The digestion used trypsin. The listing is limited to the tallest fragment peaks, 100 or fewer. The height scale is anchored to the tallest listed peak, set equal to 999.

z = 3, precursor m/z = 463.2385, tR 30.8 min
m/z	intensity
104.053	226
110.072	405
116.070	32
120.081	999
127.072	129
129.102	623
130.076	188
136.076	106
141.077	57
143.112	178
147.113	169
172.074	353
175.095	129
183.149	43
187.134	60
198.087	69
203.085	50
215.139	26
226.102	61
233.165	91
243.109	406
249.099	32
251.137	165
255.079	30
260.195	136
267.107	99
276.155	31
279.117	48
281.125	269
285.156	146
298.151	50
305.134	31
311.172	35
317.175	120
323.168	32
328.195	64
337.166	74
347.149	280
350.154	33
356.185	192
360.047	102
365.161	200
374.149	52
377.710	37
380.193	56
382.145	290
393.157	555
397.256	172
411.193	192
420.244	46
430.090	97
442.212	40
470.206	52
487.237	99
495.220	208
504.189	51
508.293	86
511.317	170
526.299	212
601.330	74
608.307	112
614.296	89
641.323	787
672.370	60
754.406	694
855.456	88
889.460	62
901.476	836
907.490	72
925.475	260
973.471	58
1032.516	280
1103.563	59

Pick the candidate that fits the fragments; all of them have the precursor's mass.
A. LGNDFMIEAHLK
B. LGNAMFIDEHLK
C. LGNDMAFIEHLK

LGNAMFIDEHLK, labeled B.

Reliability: 0.99
Peaks accounted for: 147.113 is y1 | 260.195 is y2 | 397.256 is y3 | 526.299 is y4 | 641.323 is y5 | 754.406 is y6 | 377.710 is y6^2 | 901.476 is y7 | 1032.516 is y8 | 1103.563 is y9 | 285.156 is b3 | 487.237 is b5 | 129.102 is y1-18 | 508.293 is y4-18 | 470.206 is b5-17 | 203.085 is AM internal | 243.109 is GNA internal | 249.099 is EH-18 internal | 267.107 is EH internal | 279.117 is MF internal | 350.154 is AMF internal | 374.149 is GNAM internal | 380.193 is EHL internal | 495.220 is IDEH internal | 104.053 is imm. M | 110.072 is imm. H | 120.081 is imm. F